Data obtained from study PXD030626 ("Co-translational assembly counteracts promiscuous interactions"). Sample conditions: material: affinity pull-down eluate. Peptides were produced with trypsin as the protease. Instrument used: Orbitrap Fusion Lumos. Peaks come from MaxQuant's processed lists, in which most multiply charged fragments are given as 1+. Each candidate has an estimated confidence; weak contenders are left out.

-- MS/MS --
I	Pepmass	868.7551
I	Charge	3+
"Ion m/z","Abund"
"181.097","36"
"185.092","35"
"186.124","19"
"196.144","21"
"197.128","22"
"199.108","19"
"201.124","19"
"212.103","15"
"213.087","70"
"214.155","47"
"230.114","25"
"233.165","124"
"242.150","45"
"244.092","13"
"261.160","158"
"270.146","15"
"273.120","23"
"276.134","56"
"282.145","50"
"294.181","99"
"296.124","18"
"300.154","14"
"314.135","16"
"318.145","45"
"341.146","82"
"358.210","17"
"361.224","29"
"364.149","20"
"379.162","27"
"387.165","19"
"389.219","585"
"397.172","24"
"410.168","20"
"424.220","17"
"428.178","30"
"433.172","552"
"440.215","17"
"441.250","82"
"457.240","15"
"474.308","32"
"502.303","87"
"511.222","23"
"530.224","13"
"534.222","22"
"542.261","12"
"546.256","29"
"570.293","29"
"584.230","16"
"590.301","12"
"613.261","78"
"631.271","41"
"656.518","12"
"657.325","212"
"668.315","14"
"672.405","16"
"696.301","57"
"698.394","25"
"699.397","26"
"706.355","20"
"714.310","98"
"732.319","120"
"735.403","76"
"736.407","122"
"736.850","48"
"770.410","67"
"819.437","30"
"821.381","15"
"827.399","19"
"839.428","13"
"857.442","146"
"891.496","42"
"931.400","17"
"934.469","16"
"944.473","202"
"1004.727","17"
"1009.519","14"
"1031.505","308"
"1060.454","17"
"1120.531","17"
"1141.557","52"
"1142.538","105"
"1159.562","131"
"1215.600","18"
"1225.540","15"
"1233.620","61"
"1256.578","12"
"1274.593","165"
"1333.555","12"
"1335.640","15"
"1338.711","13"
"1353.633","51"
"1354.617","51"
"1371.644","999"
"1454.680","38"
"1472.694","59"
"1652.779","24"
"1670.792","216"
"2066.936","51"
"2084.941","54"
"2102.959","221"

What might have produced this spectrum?
LFQIPGYDPTTPDQSSSISEFFK
Confidence in the match: 99%
Not ruled out: none

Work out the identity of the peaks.
181.097 int(PT-18), 185.092 int(DP-28), 199.108 int(PT), 201.124 int(SI), 213.087 int(DP), 214.155 int(QI-28), 233.165 a2, 242.150 int(QI), 244.092 int(DQ), 261.160 b2, 276.134 int(FQ), 282.145 int(PTT-18), 294.181 y2, 296.124 int(DPT-18), 300.154 int(PTT), 314.135 int(DPT), 318.145 int(PGY), 341.146 int(PDQ), 361.224 a3, 364.149 int(SEF), 389.219 b3, 424.220 y3-17, 428.178 int(PDQS), 433.172 int(PGYD), 441.250 y3, 474.308 a4, 502.303 b4, 511.222 int(SEFF), 530.224 int(PGYDP), 570.293 y4, 631.271 int(PGYDPT), 657.325 y5, 736.850 y13^2+, 770.410 y6, 819.437 b7, 839.428 y7-18, 857.442 y7, 934.469 b8, 944.473 y8, 1141.557 y10-18, 1142.538 y10-17, 1159.562 y10, 1215.600 b11-18, 1233.620 b11, 1256.578 y11-18, 1274.593 y11, 1353.633 y12-18, 1354.617 y12-17, 1371.644 y12, 1454.680 y13-18, 1472.694 y13, 1652.779 y15-18, 1670.792 y15, 2084.941 y19-18, 2102.959 y19